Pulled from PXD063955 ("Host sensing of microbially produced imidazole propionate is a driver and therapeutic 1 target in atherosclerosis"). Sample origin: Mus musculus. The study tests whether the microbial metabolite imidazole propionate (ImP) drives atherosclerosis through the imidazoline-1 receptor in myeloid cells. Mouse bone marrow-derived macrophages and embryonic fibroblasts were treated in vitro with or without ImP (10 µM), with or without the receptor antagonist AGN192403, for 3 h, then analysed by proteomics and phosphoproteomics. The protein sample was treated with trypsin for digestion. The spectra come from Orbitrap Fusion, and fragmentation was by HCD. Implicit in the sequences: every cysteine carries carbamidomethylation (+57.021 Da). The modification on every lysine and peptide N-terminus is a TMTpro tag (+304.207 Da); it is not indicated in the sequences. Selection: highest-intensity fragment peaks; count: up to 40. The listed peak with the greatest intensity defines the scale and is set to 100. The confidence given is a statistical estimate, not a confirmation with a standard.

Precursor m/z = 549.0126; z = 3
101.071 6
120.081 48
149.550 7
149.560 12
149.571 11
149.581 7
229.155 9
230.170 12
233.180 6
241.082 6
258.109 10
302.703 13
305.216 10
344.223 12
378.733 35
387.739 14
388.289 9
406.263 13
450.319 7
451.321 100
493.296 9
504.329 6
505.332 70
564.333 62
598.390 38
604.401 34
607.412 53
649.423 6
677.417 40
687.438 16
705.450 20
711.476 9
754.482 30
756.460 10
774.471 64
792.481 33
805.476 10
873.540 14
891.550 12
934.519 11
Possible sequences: {"TVVTSVFGVK": "very high"}
Calculated monoisotopic mass: 1644.0107 Da
Precursor mass error: +3.2 ppm
Explained intensity: 58%
Source protein: Isoleucine--tRNA ligase, cytoplasmic (Iars1, Q8BU30)
Position in protein: 1116-1125
Residues whose order the peaks leave open: G8-V9
Ion assignments:
101.071 6 unassigned
120.081 48 immonium F
149.550 7 unassigned
149.560 12 unassigned
149.571 11 unassigned
149.581 7 unassigned
229.155 9 unassigned
230.170 12 unassigned
233.180 6 unassigned
241.082 6 unassigned
258.109 10 unassigned
302.703 13 unassigned
305.216 10 tag ion
344.223 12 unassigned
378.733 35 unassigned
387.739 14 unassigned
388.289 9 unassigned
406.263 13 b1
450.319 7 unassigned
451.321 100 y1
493.296 9 unassigned
504.329 6 unassigned
505.332 70 b2
564.333 62 unassigned
598.390 38 unassigned
604.401 34 b3
607.412 53 y3
649.423 6 unassigned
677.417 40 unassigned
687.438 16 b4-18
705.450 20 b4
711.476 9 unassigned
754.482 30 y4
756.460 10 unassigned
774.471 64 b5-18
792.481 33 b5
805.476 10 unassigned
873.540 14 b6-18
891.550 12 b6
934.519 11 unassigned